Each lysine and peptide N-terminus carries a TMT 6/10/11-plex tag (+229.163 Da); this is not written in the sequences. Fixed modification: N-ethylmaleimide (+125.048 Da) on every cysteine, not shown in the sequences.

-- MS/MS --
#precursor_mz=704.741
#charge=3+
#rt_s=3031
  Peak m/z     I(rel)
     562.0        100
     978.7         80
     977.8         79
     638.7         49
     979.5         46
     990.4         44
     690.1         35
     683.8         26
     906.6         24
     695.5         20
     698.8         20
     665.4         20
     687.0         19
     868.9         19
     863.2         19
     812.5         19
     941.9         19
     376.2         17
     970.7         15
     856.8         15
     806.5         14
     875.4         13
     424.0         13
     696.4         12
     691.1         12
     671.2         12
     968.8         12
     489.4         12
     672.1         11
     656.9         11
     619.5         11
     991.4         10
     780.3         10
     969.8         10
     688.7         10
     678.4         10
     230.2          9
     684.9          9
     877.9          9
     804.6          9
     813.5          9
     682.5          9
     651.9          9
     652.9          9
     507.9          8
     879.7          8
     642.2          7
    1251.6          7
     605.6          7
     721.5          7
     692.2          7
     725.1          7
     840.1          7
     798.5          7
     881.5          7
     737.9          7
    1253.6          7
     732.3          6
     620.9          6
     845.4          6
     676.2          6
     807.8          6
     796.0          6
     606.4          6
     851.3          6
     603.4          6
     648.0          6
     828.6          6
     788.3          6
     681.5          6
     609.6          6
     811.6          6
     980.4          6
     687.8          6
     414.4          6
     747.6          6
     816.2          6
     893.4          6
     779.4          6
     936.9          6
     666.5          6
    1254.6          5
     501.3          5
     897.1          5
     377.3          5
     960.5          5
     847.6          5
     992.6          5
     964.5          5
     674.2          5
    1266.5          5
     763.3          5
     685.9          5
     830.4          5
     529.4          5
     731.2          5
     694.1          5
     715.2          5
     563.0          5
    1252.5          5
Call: ASLMNEDFEKIK
Confidence: confident, 99%
Bond coverage: 9 of 11 | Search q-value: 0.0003 | Species: Mus musculus | Observed mass: 2111.201 Da | Order not shown by the fragments: M4-N5, F8-E9
Fragment assignments:
376.2 y1
489.4 y2
424.0 y3^2+
562.0 y5^2+
619.5 y6^2+
683.8 y7^2+
806.5 y9^2+
863.2 y10^2+
906.6 y11^2+
501.3 b3
875.4 b6
990.4 b7
1266.5 b9
812.5 b10^2+
868.9 b11^2+
828.6 y3-H2O
698.8 precursor-H2O^3+
377.3 y1 M+1
991.4 b7 M+1

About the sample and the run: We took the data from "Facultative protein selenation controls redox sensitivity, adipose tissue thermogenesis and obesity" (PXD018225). Material from Mus musculus was analysed. Protein digestion was performed with trypsin. The instrument in this experiment was LTQ Orbitrap Velos; ions were fragmented by CID. Fragment tolerance: 0.5 m/z.